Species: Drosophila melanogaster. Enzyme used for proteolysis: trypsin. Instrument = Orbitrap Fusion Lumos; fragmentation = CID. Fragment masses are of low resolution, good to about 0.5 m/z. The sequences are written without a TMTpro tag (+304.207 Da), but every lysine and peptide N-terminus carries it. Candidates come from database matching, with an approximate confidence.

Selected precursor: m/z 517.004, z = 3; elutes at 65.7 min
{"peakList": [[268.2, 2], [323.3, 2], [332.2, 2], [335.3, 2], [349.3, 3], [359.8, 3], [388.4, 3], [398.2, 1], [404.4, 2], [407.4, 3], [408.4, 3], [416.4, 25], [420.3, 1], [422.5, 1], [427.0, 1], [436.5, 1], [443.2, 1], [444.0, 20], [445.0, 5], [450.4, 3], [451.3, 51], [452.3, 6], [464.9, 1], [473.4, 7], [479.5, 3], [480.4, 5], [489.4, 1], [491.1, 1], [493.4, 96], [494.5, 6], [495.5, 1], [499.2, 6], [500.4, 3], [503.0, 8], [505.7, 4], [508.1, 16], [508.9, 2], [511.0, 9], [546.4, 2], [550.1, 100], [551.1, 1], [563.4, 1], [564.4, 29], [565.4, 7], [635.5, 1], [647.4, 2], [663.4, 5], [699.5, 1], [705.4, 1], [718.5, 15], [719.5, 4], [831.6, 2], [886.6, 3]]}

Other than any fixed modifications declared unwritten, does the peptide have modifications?
No reportable modification.

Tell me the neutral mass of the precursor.
1547.990 Da, from (m/z − 1.00728) × 3.

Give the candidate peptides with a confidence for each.
TVAAAPAVLK (0.99)

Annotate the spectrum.
b5^2 359.8
y5^2 416.4
b7^2 444.0
y1 451.3
y1 M+1 452.3
b8^2 493.4
parent-H2O^3 511.0
b9^2 550.1
y2 564.4
y2 M+1 565.4
y3 663.4
b5 718.5
b5 M+1 719.5
y5 831.6
b7 886.6